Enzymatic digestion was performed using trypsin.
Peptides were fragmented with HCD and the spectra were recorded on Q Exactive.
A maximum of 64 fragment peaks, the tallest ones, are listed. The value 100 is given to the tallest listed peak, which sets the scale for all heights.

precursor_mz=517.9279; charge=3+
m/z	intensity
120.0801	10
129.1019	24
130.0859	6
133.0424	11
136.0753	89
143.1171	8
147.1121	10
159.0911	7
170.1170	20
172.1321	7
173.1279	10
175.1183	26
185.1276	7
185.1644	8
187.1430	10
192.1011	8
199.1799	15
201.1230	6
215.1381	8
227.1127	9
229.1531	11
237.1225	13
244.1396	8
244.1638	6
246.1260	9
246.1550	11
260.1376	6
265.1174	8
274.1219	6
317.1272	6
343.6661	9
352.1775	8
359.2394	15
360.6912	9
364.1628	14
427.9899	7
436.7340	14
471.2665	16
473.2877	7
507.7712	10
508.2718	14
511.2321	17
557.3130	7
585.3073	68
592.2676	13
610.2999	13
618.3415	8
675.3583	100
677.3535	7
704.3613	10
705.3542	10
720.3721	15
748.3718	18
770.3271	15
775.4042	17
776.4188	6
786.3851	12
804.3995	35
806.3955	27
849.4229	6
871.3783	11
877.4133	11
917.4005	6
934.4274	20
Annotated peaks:
175.1183,y1 +R
246.1550,y2 +A
359.2394,y3 +I
260.1376,y4(2+) +C(cam)
618.3415,y5 +V
675.3583,y6 +G
804.3995,y7 +E
244.1396,b2 +SR
471.2665,b4 +VQ
585.3073,b5 +N
748.3718,b6 +Y
877.4133,b7 +E
934.4274,b8 +G
786.3851,y7-H2O
227.1127,b2-NH3
917.4005,b8-NH3
557.3130,a5
720.3721,a6
849.4229,a7
185.1276,IA internal
246.1260,C(cam)I-CO internal
274.1219,C(cam)I internal
317.1272,GVC(cam) internal
133.0424,imm. C(cam)
136.0753,imm. Y
Possible sequences:
1. SRVQNYEGVC(cam)IAR | 0.99
Modified residues: carbamidomethylation on C10
Calculated mass: 1550.7624 Da
Bond coverage: 10 of 12
Precursor neutral mass: 1550.762 Da
Order not shown by the fragments: S1-R2, V3-Q4